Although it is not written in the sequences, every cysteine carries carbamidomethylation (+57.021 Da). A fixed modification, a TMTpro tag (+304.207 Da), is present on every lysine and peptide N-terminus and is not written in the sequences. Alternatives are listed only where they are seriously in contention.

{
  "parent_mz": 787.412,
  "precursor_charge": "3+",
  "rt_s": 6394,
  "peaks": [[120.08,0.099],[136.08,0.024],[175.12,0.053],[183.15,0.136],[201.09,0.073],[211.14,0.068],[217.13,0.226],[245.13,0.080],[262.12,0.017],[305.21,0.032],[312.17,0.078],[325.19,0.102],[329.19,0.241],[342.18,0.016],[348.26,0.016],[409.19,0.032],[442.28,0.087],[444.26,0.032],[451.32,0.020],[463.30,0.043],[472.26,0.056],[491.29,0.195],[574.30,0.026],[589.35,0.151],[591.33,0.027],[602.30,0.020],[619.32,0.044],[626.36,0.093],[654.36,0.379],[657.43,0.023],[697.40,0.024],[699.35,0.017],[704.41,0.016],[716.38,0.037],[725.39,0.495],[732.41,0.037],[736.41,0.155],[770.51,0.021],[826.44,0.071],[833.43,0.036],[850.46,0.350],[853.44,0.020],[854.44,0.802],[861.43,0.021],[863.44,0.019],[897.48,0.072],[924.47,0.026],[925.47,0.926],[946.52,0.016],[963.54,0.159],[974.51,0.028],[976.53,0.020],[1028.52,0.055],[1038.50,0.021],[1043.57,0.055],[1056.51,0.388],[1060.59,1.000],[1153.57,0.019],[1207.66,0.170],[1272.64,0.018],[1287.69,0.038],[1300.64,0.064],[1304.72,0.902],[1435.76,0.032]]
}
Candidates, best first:
1) WYAEAMPFPLNFFLPGR, 99%
Formula: C110[13C]7H163N23[15N]2O25S; Theoretical neutral mass: 2359.2148 Da; Explained intensity: 96%; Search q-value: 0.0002; Residues the ladder does not order: P15-G16
Labelled peaks: 1060.59 (y9) | 925.47 (b5) | 1304.72 (y11) | 854.44 (b4) | 725.39 (b3) | 1056.51 (b6) | 654.36 (b2) | 850.46 (y7) | 329.19 (y3) | 217.13 (internal PF-CO) | 491.29 (b1) | 1207.66 (y10) | 963.54 (y8) | 736.41 (y6) | 589.35 (y5) | 183.15 (internal PL-CO) | 325.19 (internal PLN) | 120.08 (imm(F)) | 626.36 (a2) | 442.28 (y4) | 245.13 (internal PF) | 312.17 (y3-NH3) | 201.09 (internal AE) | 897.48 (a5) | 826.44 (a4) | 211.14 (internal PL) | 1300.64 (b8) | 472.26 (internal FPLN) | 1043.57 (y9-NH3) | 1028.52 (a6) | 175.12 (y1) | 619.32 (internal PLNFF) | 463.30 (a1) | 1287.69 (y11-NH3) | 732.41 (internal PLNFFL) | 716.38 (internal PFPLNF) | 833.43 (y7-NH3) | 305.21 (cleaved tag) | 1435.76 (y12) | 409.19 (internal NFF) | 136.08 (imm(Y)) | 697.40 (a3) | 1038.50 (b6-H2O) | 1153.57 (b7) | 1272.64 (a8) | 262.12 (internal NF) | 946.52 (y8-NH3) | 342.18 (internal PFP)

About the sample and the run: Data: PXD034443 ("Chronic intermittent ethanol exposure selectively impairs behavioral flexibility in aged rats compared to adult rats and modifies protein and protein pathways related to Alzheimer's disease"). The sample was taken from Rattus norvegicus. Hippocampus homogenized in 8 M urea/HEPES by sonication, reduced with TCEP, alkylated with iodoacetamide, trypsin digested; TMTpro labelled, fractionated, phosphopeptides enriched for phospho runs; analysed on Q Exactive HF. Conditions of this sample: material: hippocampus; time: aged (70 weeks old at start); tmt mix: ethanol gavage and water gavage rats; fraction: 7. For digestion, trypsin was used. Data acquired on Q Exactive HF.